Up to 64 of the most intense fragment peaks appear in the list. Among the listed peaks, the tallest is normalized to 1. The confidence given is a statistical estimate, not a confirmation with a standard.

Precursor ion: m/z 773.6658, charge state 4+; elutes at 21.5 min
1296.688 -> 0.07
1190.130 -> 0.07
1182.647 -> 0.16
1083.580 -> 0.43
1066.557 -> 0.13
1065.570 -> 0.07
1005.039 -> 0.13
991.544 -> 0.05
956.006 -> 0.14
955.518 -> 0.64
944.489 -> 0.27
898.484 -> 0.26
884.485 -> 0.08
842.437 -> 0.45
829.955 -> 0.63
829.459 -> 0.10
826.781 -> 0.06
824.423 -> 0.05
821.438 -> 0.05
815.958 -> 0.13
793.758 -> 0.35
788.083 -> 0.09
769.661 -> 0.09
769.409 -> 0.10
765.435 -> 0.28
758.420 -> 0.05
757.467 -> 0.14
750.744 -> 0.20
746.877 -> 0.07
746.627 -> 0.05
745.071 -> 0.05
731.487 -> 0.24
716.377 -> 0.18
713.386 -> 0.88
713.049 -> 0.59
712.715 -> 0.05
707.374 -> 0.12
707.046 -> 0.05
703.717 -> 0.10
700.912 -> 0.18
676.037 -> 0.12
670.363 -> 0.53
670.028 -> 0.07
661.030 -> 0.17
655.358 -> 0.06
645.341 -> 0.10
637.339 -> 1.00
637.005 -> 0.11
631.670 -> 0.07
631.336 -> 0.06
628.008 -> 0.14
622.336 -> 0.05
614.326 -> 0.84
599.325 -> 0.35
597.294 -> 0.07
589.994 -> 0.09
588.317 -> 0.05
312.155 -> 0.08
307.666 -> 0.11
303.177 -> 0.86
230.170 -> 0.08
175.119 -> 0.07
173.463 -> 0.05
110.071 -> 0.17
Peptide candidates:
* (+229.16)-ETQGALDVK(+229.16)EEHNVQLEVPVDQR	very strong, 99%
Modified residues: a TMT 6/10/11-plex tag on the N-terminus and a TMT 6/10/11-plex tag on K9
Precursor error: -0.3 ppm
Matched intensity: 82%
Measured neutral mass: 3090.634 Da
Residues whose order the peaks leave open: E1-Q3, V8-K9, P19-D21
Assignments: Imm-H 110.071 | y1 175.119 | tag ion 230.170 | y2 303.177 | y5++ 307.666 | internal PVD 312.155 | b3 588.317 | y5-NH3 597.294 | b12+++ 599.325 | y5 614.326 | b13+++ 637.339 | b4 645.341 | b14+++ 670.363 | b9++ 700.912 | b15+++ 713.049 | b15+++ M+1 713.386 | b5 716.377 | b16+++ 750.744 | b10++ 765.435 | p-NH3++++ 769.409 | p-NH3++++ M+1 769.661 | b17+++ 793.758 | b11-NH3++ 821.438 | y7-H2O 824.423 | b18+++ 826.781 | b6 829.459 | b11++ 829.955 | y7 842.437 | b12++ 898.484 | b7 944.489 | y8 955.518 | b14++ 1005.039 | y9-H2O 1065.570 | y9-NH3 1066.557 | y9 1083.580 | y10 1182.647 | b17++ 1190.130 | y11 1296.688

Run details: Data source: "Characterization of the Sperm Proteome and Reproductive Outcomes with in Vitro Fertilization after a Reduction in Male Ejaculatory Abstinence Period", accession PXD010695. The sample originates from Homo sapiens. The sample: material: sperm from semen; clinical group: normal. Protein digestion was performed with trypsin. For these measurements the instrument was Orbitrap Fusion and fragmentation was done by HCD.